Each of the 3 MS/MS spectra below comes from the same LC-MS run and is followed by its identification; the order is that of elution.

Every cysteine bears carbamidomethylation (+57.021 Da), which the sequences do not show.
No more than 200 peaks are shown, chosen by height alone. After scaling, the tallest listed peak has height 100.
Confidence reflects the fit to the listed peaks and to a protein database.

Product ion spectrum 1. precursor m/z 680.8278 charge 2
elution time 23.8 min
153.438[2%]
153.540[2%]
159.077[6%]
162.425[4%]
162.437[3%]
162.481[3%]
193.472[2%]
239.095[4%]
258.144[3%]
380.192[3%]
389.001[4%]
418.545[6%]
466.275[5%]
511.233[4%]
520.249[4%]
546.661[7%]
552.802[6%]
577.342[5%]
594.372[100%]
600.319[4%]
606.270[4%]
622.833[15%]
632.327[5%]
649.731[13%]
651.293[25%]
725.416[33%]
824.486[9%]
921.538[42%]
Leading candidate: GTS[Phospho]NPVMPPPRK
Estimated confidence: 0.90
Not ruled out: nothing close
Modified residues: phosphorylation on S3 | Intensity explained: 62% | Bonds covered: 5 of 11 | Neutral mass: 1359.641 Da
Assignments:
159.077 → b2
552.802 → y10-H3PO4²⁺
577.342 → y5-NH3
594.372 → y5
725.416 → y6
824.486 → y7
921.538 → y8

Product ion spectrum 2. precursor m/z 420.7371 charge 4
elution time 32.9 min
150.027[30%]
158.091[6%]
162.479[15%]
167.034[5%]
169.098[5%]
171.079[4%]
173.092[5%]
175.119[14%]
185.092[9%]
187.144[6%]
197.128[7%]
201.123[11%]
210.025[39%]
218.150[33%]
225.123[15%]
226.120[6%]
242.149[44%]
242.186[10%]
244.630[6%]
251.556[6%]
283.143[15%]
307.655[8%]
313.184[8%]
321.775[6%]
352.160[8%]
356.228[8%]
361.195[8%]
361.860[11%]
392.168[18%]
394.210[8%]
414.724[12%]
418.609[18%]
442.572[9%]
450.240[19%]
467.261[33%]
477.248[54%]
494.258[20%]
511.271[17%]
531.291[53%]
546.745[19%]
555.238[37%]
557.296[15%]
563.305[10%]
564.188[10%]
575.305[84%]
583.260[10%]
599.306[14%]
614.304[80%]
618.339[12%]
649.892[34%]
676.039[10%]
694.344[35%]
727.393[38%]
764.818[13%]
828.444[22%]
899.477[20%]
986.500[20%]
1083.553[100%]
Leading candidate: LQLKNPSATIHCVAK
Estimated confidence: 0.99
Not ruled out: nothing close
Modified residues: only the fixed ones | Intensity explained: 45% | Bonds covered: 11 of 14 | Neutral mass: 1678.919 Da
Assignments:
173.092 → int. AT
185.092 → int. PS
201.123 → y2-NH3
218.150 → y2
225.123 → b2-NH3
242.149 → b2
242.186 → int. LK
307.655 → y5²⁺
356.228 → int. LKN
361.860 → y10³⁺
414.724 → y7²⁺
442.572 → y12³⁺
450.240 → y8²⁺
477.248 → y4
599.306 → y11²⁺
614.304 → y5
727.393 → y6
828.444 → y7
899.477 → y8
986.500 → y9
1083.553 → y10

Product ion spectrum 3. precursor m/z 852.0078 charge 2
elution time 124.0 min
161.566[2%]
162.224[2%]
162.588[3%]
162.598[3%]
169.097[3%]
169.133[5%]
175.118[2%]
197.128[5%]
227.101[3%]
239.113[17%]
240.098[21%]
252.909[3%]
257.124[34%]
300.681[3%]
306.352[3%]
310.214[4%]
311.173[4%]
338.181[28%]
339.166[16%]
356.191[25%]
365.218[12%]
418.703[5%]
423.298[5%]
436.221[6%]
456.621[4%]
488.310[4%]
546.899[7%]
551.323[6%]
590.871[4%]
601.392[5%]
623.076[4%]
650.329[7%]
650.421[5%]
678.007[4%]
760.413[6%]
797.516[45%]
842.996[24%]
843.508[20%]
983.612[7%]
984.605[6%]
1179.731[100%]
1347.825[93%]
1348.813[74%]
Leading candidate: QQVPAPVSVPVILIDK
Estimated confidence: 0.90
Not ruled out: nothing close
Modified residues: none | Intensity explained: 72% | Bonds covered: 7 of 15 | Neutral mass: 1702.001 Da
Assignments:
169.097 → int. PA
169.133 → int. VP-CO
197.128 → int. VP
239.113 → b2-H2O
240.098 → b2-NH3
257.124 → b2
310.214 → int. PVI
338.181 → b3-H2O
339.166 → b3-NH3
356.191 → b3
365.218 → int. VPAP
423.298 → int. PVIL
436.221 → b4-NH3
488.310 → y4
601.392 → y5
797.516 → y7
842.996 → p-H2O²⁺
983.612 → y9
1179.731 → y11
1347.825 → y13

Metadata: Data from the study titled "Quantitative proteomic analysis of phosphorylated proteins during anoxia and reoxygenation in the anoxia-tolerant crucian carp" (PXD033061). Sample: Carassius carassius. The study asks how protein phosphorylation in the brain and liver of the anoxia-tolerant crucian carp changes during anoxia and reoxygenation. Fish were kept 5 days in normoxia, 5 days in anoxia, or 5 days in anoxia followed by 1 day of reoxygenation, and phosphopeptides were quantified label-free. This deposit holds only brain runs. Sample details: material: brain; extract: phosphopeptides (TiO2 enrichment). Protease: trypsin. Instrument = Q Exactive.